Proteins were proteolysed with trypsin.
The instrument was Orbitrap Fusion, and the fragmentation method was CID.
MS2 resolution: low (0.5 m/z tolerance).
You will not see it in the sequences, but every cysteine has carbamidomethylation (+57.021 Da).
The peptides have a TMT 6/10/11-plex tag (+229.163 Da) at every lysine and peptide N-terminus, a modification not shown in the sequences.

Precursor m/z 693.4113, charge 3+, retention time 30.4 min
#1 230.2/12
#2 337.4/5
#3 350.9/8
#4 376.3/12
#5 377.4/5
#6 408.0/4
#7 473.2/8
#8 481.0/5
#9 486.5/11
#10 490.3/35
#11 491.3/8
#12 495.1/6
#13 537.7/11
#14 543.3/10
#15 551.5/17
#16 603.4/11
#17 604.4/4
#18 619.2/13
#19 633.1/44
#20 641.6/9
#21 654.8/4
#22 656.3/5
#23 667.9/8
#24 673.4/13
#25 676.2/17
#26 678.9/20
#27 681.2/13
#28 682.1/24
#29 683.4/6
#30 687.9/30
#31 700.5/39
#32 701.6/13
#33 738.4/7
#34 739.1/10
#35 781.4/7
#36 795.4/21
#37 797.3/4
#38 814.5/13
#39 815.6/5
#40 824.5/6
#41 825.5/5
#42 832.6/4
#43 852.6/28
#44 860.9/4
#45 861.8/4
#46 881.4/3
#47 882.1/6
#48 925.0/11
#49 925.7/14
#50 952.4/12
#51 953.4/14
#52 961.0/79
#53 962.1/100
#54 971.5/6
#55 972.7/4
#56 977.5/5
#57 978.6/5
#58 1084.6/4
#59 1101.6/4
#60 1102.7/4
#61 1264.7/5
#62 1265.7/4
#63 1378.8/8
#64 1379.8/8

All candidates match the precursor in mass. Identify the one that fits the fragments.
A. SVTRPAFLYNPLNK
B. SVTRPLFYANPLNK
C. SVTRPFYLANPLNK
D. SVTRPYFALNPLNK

Best fit: A
Series b and y, matched ions: 22 for A, 17 for B, 17 for C and 17 for D.

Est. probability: 99%
Fragment annotation:
| m/z | ion |
|---|---|
| 337.4 | b(4)^2 |
| 350.9 | y(4)^2 |
| 376.3 | y(1) |
| 408.0 | y(5)^2 |
| 473.2 | y(2)-NH3 |
| 490.3 | y(2) |
| 491.3 | y(2) 13C |
| 551.5 | b(8)^2 |
| 603.4 | y(3) |
| 604.4 | y(3) 13C |
| 619.2 | y(8)^2 |
| 633.1 | b(9)^2 |
| 654.8 | y(9)^2 |
| 673.4 | b(4) |
| 683.4 | y(4)-NH3 |
| 700.5 | y(4) |
| 701.6 | y(4) 13C |
| 738.4 | b(11)^2 |
| 781.4 | y(11)^2 |
| 795.4 | b(12)^2 |
| 814.5 | y(5) |
| 815.6 | y(5) 13C |
| 824.5 | b(6)-NH3 |
| 881.4 | y(13)^2 |
| 971.5 | b(7)-NH3 |
| 972.7 | b(7)-NH3 13C |
| 977.5 | y(6) |
| 1084.6 | b(8)-NH3 |
| 1101.6 | b(8) |
| 1102.7 | b(8) 13C |
| 1264.7 | b(9) |
| 1265.7 | b(9) 13C |
| 1378.8 | b(10) |
| 1379.8 | b(10) 13C |